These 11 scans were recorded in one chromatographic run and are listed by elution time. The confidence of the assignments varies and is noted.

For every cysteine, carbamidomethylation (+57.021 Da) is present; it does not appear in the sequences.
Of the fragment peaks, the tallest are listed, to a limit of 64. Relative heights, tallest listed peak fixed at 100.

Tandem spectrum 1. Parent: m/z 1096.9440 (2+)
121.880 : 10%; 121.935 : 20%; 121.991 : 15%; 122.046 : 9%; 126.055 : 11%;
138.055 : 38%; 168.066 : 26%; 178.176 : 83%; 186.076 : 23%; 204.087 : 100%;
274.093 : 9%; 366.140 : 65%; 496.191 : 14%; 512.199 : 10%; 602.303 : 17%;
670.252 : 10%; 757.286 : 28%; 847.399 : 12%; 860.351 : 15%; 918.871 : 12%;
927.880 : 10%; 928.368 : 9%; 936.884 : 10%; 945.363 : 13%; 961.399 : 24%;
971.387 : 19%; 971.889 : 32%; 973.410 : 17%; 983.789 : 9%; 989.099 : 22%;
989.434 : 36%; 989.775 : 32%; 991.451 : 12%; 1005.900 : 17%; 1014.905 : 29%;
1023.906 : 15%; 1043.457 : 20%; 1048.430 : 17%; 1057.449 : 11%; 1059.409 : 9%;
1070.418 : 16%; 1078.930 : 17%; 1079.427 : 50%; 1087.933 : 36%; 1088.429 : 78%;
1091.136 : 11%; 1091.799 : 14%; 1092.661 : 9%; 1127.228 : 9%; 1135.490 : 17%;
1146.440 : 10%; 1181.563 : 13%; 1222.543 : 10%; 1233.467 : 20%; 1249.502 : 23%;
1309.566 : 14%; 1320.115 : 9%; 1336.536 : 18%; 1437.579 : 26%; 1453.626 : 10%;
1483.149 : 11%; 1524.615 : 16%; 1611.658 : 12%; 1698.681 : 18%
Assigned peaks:
602.30,y8
847.40,y11
991.45,y13
1135.49,y15
1222.54,y16
1309.57,y17
1453.63,y19
973.41,y25++
1087.93,p-H2O++
1088.43,p-NH3++
Proposed sequence: CSSGSSSSGSSSGSGSSSAGGGGAGAR 90%
Matched intensity: 16%
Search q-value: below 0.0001
Species: Mus musculus

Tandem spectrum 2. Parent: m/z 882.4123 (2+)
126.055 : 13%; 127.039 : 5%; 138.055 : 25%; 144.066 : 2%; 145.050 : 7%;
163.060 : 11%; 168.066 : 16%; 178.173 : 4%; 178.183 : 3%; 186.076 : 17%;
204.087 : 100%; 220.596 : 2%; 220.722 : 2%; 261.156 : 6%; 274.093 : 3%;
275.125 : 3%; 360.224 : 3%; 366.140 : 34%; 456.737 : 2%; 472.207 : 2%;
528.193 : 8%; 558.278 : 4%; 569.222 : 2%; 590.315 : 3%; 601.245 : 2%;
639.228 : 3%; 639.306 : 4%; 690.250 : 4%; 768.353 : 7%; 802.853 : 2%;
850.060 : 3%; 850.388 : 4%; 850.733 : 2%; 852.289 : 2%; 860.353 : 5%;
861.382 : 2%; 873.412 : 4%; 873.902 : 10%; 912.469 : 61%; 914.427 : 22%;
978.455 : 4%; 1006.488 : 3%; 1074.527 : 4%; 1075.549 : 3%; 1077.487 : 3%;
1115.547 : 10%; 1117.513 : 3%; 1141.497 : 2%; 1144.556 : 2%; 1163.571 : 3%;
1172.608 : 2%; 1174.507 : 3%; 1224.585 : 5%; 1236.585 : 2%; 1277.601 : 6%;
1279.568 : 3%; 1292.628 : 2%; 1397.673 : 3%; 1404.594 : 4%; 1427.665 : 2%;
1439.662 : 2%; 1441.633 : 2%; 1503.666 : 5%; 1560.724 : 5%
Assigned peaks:
261.16,y2
360.22,y3
590.32,y5
978.46,y8
1163.57,y10
768.35,y13++
472.21,b4
601.25,b5
1174.51,b10
1404.59,b12
1503.67,b13
873.41,p-H2O++
873.90,p-NH3++
Proposed sequence: VENEEGKCEVTEVNK 90%
Matched intensity: 11%
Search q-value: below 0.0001
Species: Mus musculus

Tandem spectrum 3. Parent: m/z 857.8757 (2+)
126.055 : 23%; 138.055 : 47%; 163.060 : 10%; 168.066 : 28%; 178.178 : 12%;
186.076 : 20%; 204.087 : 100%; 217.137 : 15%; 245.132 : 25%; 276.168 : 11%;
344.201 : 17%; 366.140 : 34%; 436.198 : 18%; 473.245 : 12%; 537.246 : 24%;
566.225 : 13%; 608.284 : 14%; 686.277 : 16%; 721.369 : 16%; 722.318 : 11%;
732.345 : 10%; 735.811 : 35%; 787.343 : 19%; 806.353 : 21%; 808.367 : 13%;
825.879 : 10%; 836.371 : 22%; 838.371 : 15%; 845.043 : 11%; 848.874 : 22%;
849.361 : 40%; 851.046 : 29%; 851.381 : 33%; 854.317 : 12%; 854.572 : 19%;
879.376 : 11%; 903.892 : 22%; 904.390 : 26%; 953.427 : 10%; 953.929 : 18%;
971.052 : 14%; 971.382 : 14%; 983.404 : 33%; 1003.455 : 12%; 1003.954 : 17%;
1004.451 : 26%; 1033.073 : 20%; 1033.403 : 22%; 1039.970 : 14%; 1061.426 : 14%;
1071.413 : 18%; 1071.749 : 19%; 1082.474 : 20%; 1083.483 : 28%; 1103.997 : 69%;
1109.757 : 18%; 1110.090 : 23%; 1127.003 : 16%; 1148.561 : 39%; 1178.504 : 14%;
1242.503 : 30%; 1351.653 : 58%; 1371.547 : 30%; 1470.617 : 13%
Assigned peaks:
276.17,y2
436.20,y3
537.25,y4
608.28,y5
836.37,y7
983.40,y8
1082.47,y9
1242.50,y10
1371.55,y11
686.28,y11++
1470.62,y12
735.81,y12++
245.13,b2
344.20,b3
473.25,b4
732.35,b6
879.38,b7
1178.50,b10
217.14,a2
851.38,a7
825.88,p-CH4SO++
848.87,p-H2O++
849.36,p-NH3++
Proposed sequence: MIVECVM(ox)NNATCTR 99%
Matched intensity: 33%
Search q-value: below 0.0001
Species: Mus musculus

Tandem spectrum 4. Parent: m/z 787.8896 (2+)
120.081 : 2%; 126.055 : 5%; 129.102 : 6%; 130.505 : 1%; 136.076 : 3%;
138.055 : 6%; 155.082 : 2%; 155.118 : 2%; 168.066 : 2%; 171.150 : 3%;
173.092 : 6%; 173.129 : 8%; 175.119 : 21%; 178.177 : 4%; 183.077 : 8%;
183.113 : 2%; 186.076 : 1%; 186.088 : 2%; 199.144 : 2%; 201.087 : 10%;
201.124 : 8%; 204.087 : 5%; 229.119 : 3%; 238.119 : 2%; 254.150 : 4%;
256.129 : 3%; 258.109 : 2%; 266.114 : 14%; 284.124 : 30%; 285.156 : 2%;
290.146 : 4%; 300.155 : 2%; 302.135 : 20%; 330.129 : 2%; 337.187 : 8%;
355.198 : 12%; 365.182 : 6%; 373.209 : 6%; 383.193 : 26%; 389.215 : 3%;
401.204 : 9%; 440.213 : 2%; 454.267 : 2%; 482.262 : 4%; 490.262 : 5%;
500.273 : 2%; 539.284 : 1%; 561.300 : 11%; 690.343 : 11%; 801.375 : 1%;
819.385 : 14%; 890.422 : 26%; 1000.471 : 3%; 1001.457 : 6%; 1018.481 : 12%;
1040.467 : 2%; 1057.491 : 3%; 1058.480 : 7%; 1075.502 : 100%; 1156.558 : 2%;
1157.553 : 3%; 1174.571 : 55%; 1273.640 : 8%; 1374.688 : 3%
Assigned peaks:
175.12,y1
290.15,y2
389.22,y3
490.26,y4
561.30,y5
690.34,y6
819.39,y7
890.42,y8
1018.48,y9
1075.50,y10
1174.57,y11
1273.64,y12
1374.69,y13
201.09,b2
302.14,b3
401.20,b4
500.27,b5
801.38,y7-H2O
1000.47,y9-H2O
1001.46,y9-NH3
1057.49,y10-H2O
1058.48,y10-NH3
1156.56,y11-H2O
1157.55,y11-NH3
183.08,b2-H2O
284.12,b3-H2O
383.19,b4-H2O
482.26,b5-H2O
539.28,b6-H2O
173.09,a2
373.21,a4
171.15,int(VV-CO)
173.13,int(TV-CO)
183.11,int(TV-H2O)
186.09,int(GQ)
199.14,int(VV)
201.12,int(TV)
285.16,int(VGQ)
330.13,int(AEE)
Proposed sequence: EATVVGQAEEATVDR 99%
Matched intensity: 82%
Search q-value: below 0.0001
Species: Mus musculus

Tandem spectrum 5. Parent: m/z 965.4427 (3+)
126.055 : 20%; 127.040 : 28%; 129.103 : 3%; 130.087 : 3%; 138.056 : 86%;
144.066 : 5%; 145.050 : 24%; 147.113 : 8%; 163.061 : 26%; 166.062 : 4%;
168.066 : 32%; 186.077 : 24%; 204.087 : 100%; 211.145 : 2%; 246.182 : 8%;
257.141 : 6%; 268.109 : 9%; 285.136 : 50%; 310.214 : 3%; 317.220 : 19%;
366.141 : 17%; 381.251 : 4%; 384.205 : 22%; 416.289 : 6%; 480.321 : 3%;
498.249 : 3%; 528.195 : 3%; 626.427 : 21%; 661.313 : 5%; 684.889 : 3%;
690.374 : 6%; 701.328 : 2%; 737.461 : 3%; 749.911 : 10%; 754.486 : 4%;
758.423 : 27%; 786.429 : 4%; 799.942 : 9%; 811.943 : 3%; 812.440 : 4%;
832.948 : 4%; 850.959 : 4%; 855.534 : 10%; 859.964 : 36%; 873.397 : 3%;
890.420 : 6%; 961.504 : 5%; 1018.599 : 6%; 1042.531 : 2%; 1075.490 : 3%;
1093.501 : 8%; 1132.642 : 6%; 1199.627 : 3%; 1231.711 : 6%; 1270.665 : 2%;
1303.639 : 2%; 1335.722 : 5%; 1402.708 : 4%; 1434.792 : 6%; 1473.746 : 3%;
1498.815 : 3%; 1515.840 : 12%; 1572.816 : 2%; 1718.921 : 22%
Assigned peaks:
147.11,y1
246.18,y2
1303.64,y12
1402.71,y13
1515.84,y14
758.42,y14++
129.10,y1-H2O
130.09,y1-NH3
1498.82,y14-NH3
749.91,y14-NH3++
1093.50,b19-H2O++
Proposed sequence: NYM(ox)SNPSYNYEIVNRASLACGPMVK 60%

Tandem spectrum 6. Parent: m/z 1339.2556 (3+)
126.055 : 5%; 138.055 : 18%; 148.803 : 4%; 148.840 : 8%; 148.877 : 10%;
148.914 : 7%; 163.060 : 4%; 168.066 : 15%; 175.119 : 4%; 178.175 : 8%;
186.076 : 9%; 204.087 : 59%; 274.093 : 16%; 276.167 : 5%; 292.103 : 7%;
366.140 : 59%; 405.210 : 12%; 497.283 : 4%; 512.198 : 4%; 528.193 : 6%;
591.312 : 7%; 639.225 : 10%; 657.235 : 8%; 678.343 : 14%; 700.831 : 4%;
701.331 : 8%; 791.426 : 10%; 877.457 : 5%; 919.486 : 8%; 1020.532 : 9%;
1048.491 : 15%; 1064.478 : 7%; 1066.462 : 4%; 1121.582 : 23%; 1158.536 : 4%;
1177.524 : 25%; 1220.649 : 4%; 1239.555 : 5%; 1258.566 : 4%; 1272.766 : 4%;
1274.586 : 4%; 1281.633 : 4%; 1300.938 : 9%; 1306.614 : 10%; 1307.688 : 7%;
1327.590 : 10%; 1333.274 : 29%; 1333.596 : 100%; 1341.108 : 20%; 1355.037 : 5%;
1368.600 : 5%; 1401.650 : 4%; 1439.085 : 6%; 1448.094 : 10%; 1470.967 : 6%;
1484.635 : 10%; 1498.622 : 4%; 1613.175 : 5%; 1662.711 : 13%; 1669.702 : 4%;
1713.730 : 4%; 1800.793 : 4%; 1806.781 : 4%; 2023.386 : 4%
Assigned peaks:
175.12,y1
276.17,y2
405.21,y3
591.31,y5
678.34,y6
791.43,y7
919.49,y8
1020.53,y9
1121.58,y10
1220.65,y11
1307.69,y12
1064.48,y20++
1177.52,y22++
1484.64,y28++
1048.49,b10
1274.59,b12
1662.71,b16
1355.04,b26++
1448.09,b28++
1498.62,b29++
1613.18,b31++
1669.70,b32++
1439.09,b28-H2O++
Proposed sequence: TESVSEASTRPEGESDPEGADSSCNESVTTQLSSVETR 90%
Matched intensity: 29%
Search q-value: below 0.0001
Species: Mus musculus

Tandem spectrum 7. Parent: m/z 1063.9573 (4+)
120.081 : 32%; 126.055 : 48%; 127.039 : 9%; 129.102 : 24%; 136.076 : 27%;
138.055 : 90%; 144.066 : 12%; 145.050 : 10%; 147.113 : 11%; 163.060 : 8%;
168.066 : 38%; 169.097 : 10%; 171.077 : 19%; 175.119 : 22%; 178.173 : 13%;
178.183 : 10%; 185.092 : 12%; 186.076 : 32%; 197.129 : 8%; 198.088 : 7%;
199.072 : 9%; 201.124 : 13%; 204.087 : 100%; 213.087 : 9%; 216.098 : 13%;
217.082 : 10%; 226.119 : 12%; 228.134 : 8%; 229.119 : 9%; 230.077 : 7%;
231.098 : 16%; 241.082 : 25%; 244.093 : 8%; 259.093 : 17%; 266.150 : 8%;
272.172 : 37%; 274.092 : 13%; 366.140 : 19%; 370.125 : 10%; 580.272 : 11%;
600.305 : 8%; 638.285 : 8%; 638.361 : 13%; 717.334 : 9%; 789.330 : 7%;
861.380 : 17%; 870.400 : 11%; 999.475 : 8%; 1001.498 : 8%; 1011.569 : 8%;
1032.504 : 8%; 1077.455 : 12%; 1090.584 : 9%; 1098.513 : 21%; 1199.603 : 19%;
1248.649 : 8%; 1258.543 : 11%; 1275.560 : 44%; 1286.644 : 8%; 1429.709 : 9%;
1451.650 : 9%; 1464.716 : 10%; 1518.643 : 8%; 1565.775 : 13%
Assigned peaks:
147.11,y1
580.27,y5
717.33,y6
861.38,y8
1077.46,y10
1275.56,y12
638.29,y12++
1518.64,y14
259.09,b2
129.10,y1-H2O
1258.54,y12-NH3
241.08,b2-H2O
370.13,b3-H2O
231.10,a2
228.13,int(LGG)
230.08,int(GGD)
120.08,imm. F
136.08,imm. Y
Proposed sequence: EEESQPLYHEETIDLGGDEFASEENEPTSEGSHNFGDK 60%

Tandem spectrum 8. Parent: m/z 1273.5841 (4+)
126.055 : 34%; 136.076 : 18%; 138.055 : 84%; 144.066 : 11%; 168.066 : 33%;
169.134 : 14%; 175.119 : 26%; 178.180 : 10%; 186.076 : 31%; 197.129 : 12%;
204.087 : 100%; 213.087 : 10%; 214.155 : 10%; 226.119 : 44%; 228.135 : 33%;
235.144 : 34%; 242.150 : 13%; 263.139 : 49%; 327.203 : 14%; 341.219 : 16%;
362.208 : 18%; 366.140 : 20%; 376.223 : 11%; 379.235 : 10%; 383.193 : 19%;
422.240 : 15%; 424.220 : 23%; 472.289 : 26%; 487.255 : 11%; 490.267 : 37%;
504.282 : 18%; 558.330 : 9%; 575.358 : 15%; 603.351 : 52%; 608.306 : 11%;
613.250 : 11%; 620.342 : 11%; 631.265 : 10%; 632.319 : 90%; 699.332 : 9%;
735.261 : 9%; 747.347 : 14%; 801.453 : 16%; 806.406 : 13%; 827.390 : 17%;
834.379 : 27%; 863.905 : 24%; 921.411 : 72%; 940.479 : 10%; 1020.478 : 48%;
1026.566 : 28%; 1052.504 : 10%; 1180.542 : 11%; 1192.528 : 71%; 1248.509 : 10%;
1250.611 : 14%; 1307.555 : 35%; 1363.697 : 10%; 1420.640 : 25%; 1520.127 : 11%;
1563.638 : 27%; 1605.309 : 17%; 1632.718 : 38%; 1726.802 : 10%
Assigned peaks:
424.22,y7++
632.32,y10++
1052.50,y17++
1020.48,b8-H2O
136.08,imm. Y
Proposed sequence: WLLCVHDNYRNNPFHNFRHCFCVTQMMYSMVWLCGLQEK 55%

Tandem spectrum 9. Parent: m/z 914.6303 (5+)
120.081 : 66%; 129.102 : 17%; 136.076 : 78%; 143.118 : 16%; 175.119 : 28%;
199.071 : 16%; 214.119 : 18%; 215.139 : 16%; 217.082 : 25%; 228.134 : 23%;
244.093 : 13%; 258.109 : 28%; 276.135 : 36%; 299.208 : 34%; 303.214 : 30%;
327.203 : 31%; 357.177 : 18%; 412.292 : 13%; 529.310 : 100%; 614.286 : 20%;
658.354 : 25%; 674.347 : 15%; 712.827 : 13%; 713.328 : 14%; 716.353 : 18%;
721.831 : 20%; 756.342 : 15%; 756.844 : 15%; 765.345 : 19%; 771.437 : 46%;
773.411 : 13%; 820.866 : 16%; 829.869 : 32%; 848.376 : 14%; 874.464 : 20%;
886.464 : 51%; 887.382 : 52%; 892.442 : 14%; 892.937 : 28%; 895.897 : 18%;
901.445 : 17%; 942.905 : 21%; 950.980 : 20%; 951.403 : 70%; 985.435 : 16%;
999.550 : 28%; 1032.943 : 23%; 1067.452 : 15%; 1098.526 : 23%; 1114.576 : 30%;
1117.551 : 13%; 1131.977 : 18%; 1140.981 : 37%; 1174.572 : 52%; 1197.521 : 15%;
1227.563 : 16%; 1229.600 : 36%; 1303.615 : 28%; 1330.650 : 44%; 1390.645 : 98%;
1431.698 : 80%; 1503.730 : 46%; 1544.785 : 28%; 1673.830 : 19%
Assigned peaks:
175.12,y1
303.21,y2
529.31,y4
658.35,y5
771.44,y6
886.46,y7
999.55,y8
1114.58,y9
1229.60,y10
1330.65,y11
1431.70,y12
716.35,y12++
1544.79,y13
1673.83,y14
901.45,y15++
950.98,y16++
848.38,b7
985.44,b8
1098.53,b9
1227.56,b10
614.29,b10++
721.83,b12++
765.35,b13++
829.87,b14++
887.38,b15++
951.40,b16++
1032.94,b17++
1140.98,b19++
1197.52,b20++
892.44,y15-H2O++
892.94,y15-NH3++
712.83,b12-H2O++
756.34,b13-H2O++
820.87,b14-H2O++
942.91,b16-NH3++
1067.45,b18-H2O++
1131.98,b19-H2O++
199.07,int(ES-H2O)
215.14,int(IT)
217.08,int(ES)
228.13,int(QV)
244.09,int(DQ)
258.11,int(QE)
276.14,int(FQ)
357.18,int(VQE)
120.08,imm. F
136.08,imm. Y
713.33,b12-H2O++ isotope
756.84,b13-H2O++ isotope
Proposed sequence: KPQSYEDHIESQSEDQYSELFQVQEITTDDIDLEPEKR 99%
Matched intensity: 77%
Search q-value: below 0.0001
Species: Mus musculus
Likely co-fragmented peptide: GVGIISEGNETVEDIAAR/2 at m/z 915.47, with b3 214.12, b4 327.20, y6 674.35, y7 773.41, y8 874.46, y10 1117.55, y11 1174.57, y12 1303.62, y13 1390.65, y14 1503.73

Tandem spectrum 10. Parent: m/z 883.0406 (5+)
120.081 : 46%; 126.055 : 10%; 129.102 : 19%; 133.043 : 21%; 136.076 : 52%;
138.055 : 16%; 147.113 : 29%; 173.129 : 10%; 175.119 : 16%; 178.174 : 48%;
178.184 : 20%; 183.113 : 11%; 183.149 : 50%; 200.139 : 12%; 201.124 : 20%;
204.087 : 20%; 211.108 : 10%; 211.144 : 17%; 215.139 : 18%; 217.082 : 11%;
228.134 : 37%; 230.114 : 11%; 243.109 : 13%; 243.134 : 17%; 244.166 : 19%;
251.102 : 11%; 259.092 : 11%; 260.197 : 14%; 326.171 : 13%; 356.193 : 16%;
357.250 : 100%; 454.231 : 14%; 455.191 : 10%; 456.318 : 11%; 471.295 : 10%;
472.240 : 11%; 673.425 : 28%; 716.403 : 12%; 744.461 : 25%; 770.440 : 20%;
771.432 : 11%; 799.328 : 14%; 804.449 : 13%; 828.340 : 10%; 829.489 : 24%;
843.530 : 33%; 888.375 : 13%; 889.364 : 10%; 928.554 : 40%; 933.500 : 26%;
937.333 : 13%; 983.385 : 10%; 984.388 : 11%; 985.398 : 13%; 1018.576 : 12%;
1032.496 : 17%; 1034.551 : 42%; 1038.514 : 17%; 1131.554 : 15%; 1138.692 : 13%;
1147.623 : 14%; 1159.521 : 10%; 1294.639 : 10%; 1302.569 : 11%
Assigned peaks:
147.11,y1
260.20,y2
357.25,y3
456.32,y4
716.40,y6
829.49,y7
928.55,y8
1138.69,y10
228.13,b2
356.19,b3
129.10,y1-H2O
211.11,b2-NH3
200.14,a2
120.08,imm. F
133.04,imm. C(cam)
136.08,imm. Y
Proposed sequence: LNQATVTSNRPGLFYGQCSEICGSNHSFM(ox)PIVLEMVPLK 85%
Matched intensity: 36%
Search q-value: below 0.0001

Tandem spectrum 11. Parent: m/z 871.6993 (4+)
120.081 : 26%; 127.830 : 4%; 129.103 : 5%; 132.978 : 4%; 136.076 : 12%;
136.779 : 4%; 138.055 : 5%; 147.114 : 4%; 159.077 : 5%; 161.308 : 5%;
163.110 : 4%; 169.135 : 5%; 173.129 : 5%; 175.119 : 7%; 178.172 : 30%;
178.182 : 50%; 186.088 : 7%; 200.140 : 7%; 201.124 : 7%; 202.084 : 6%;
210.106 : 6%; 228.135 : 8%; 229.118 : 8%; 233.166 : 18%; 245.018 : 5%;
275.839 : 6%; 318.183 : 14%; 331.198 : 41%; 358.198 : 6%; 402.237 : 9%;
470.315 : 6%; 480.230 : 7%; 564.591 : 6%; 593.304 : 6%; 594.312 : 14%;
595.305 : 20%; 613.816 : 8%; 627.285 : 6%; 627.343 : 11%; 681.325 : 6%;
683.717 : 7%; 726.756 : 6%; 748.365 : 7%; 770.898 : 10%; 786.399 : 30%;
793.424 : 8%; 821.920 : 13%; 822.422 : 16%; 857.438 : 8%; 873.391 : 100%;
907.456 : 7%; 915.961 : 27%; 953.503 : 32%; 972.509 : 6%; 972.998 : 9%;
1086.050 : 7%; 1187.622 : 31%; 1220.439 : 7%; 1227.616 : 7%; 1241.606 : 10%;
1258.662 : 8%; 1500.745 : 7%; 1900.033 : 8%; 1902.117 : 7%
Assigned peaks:
147.11,y1
331.20,y3
402.24,y4
627.34,y7
953.50,y10
1187.62,y12
594.31,y12++
1258.66,y13
786.40,y16++
821.92,y17++
915.96,y19++
972.51,y20++
1086.05,y22++
318.18,b3
593.30,b6
793.42,b8
129.10,y1-H2O
228.14,y5-H2O++
1241.61,y13-NH3
907.46,y19-NH3++
233.17,a2
159.08,int(AS)
173.13,int(SI-CO)
186.09,int(GQ)
201.12,int(SI)
202.08,int(SN)
120.08,imm. F
822.42,y17++ isotope
Proposed sequence: LFGFGASIFSQASNLISTAGQQAPHPQTGPAAPSK 90%
Matched intensity: 48%
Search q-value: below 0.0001
Species: Mus musculus

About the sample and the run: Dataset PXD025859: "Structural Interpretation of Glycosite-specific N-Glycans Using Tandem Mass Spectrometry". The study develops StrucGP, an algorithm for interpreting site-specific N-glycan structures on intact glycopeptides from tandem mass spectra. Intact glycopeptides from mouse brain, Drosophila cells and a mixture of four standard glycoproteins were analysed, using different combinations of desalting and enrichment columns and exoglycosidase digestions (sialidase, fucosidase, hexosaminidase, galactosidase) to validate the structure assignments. Proteins reduced (DTT), alkylated (iodoacetamide), trypsin digested twice, desalted on C18/HLB; intact glycopeptides enriched by Oasis MAX and/or ZIC-HILIC in different orders; some treated with exoglycosidases; LC-MS/MS on Orbitrap Fusion Lumos with stepped collision energy. Sample details: organism: Mus musculus; material: brain; treatment: untreated; extract: MAX glycopeptide enrichment. Protein digestion was performed with trypsin. Precursors were fragmented using HCD; instrument: Orbitrap Fusion Lumos.